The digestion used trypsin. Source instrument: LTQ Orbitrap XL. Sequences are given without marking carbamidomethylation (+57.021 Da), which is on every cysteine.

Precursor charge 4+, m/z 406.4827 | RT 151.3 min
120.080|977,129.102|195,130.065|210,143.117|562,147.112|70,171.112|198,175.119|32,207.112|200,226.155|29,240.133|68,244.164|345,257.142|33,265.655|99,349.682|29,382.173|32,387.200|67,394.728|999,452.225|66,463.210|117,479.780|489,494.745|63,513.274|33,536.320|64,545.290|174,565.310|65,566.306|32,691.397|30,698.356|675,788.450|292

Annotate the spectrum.
394.728 → y7^2
120.080 → F immonium
143.117 → a2
479.780 → y9^2
244.164 → y2
788.450 → y7
171.112 → b2
129.102 → y1-H2O
545.290 → PGPRH internal
147.112 → y1
240.133 → b3-H2O
387.200 → b4-H2O
536.320 → y10^2
382.173 → SFF internal
691.397 → y6
226.155 → y2-H2O

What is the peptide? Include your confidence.
AVSFFLGLPGPRHPK (firm)

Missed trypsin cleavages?
Yes, 1: after R12.

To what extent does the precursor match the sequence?
Compared with the calculated m/z (406.4846), the error amounts to -4.7 ppm.

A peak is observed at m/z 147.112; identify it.
m/z 147.112 is assigned as y1, that is, the last residue (K), charge 1+.

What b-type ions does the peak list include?
b2.